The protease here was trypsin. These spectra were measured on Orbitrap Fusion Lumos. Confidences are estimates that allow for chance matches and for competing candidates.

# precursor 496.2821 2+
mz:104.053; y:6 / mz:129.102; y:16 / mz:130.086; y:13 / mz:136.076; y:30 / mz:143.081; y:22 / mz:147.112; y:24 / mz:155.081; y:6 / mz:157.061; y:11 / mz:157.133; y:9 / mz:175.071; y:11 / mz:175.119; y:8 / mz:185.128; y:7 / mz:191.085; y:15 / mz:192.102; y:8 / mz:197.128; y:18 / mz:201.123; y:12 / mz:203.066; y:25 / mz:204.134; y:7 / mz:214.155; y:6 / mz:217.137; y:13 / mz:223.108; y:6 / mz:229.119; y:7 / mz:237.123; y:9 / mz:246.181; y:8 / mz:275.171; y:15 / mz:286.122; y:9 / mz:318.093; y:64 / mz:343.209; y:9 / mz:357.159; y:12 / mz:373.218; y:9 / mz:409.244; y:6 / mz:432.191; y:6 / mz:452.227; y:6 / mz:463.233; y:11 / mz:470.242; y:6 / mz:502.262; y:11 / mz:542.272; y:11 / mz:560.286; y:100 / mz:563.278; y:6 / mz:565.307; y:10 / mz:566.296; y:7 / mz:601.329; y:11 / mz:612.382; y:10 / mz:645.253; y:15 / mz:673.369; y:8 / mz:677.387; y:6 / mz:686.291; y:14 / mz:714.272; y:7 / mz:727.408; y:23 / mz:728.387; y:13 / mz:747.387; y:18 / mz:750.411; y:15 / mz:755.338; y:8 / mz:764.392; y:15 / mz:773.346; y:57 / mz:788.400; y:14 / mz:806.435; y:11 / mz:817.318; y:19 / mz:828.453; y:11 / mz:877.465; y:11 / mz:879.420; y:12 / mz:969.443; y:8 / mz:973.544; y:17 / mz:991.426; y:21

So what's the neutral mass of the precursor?
It is 990.550 Da, since (m/z − 1.00728) × 2 gives that value.

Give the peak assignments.
y1+ +K = 147.112, y2+ +V = 246.181, y3+ +Y = 409.244, y6+ +NNL = 750.411, y1-H2O+ = 129.102, y1-NH3+ = 130.086, b4-H2O+ = 452.227, b5-H2O+ = 565.307, b5-NH3+ = 566.296, a2+ = 214.155, imm(Y) = 136.076

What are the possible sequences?
QINNLYVK
Probability correct: 99%
Likely interfering peptide: SDDLPGMAGK, charge 2, m/z 495.73; its peaks: b2+ = 203.066, y2+ = 204.134, y3+ = 275.171, b3+ = 318.093, y5+ = 463.233, y6+ = 560.286, y7+ = 673.369, y8+ = 788.400